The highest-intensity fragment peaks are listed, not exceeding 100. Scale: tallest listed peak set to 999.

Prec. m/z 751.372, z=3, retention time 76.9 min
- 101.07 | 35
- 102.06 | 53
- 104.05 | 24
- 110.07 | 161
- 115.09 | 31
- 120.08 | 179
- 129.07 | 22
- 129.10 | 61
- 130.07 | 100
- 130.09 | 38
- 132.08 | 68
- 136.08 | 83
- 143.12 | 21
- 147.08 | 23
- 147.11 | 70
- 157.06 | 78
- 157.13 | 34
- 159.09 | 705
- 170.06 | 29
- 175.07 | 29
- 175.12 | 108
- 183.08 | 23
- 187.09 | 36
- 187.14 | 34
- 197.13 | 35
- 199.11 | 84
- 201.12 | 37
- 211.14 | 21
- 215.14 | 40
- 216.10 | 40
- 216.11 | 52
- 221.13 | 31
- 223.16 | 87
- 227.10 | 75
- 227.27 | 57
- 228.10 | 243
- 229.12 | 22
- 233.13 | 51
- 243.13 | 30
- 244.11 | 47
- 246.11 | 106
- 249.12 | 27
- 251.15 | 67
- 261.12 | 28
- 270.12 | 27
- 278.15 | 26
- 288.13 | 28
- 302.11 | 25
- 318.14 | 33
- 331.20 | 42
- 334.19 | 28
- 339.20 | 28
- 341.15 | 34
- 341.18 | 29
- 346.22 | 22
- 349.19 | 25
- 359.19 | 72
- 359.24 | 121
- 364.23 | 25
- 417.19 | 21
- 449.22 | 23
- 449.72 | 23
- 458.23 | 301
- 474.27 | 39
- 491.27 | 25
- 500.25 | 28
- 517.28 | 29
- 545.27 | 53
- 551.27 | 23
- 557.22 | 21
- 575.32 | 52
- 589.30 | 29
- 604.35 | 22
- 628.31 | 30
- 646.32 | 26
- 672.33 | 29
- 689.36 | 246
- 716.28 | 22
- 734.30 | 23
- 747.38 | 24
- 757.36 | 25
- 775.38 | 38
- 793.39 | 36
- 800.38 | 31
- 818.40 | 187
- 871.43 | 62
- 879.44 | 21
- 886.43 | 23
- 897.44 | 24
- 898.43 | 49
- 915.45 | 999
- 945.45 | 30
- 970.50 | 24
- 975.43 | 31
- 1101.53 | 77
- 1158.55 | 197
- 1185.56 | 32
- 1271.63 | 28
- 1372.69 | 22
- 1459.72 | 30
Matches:
  SSALWTFSTLGWPENTDALR, probability 99%
Mods: none
Chemical formula: C102H150N26O32
Intensity explained: 72%
Cleavages seen: 17 of 19
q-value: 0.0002
Termini: one end was not made by the enzyme
Residues whose order the peaks leave open: A18-L19
Ions assigned: 102.06 (imm. E); 120.08 (imm. F); 147.08 (a2); 157.06 (b2-H2O); 159.09 (imm. W); 175.07 (b2); 175.12 (y1); 187.14 (internal-TL-CO); 197.13 (internal-TL-H2O); 199.11 (internal-PE-CO); 215.14 (internal-TL); 216.10 (internal-NT); 216.11 (internal-GW-CO); 221.13 (internal-TF-CO); 227.10 (internal-PE); 228.10 (b3-H2O); 244.11 (internal-GW); 246.11 (b3); 249.12 (internal-TF); 270.12 (internal-WT-H2O); 288.13 (internal-WT); 331.20 (a4); 341.15 (internal-PEN); 341.18 (b4-H2O); 359.19 (b4); 359.24 (y3); 449.22 (y8-H2O(2+)); 449.72 (y8-NH3(2+)); 458.23 (y8(2+)); 474.27 (y4); 517.28 (a5); 545.27 (b5); 551.27 (y9(2+)); 557.22 (internal-PENTD); 575.32 (y5); 628.31 (b6-H2O); 646.32 (b6); 672.33 (y6-NH3); 689.36 (y6); 775.38 (b7-H2O); 793.39 (b7); 800.38 (y7-H2O); 818.40 (y7); 897.44 (y8-H2O); 898.43 (y8-NH3); 915.45 (y8); 1101.53 (y9); 1158.55 (y10); 1271.63 (y11); 1372.69 (y12); 1459.72 (y13)

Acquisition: The protease used was trypsin. Fragmentation used: HCD.